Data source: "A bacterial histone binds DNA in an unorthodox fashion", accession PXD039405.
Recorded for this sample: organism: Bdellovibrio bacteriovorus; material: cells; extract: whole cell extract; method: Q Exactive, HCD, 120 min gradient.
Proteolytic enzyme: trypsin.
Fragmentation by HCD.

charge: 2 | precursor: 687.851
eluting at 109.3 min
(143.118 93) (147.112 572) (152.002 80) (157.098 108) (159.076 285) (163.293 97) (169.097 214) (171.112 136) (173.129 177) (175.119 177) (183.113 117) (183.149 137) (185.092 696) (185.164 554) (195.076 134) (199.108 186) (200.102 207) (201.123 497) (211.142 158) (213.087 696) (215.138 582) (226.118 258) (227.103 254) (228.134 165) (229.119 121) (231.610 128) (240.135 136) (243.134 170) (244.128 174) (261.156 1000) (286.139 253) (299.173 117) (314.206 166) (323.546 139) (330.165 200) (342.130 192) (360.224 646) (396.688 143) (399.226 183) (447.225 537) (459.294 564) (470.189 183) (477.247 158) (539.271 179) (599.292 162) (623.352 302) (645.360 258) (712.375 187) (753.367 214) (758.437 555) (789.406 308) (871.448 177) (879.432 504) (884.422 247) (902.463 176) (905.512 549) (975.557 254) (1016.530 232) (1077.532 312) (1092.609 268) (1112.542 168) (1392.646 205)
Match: DPEQFIE[Carbamidomethyl]VVNK
Est. probability: 90%
Alternative assignments: none close
Chemical formula: C61H95N15O21
Bond coverage: 9 of 10
Neutral mass: 1373.687 Da
Peak identities: y1 (147.112) | a2 (185.092) | b2-18 (195.076) | b2 (213.087) | y2-17 (244.128) | y2 (261.156) | b3 (342.130) | y3 (360.224) | int. IE[Carbamidomethyl]V (399.226) | int. FIE[Carbamidomethyl] (447.225) | y4 (459.294) | b4 (470.189) | y5 (645.360) | y6 (758.437) | y7 (905.512) | y8-17 (1016.530)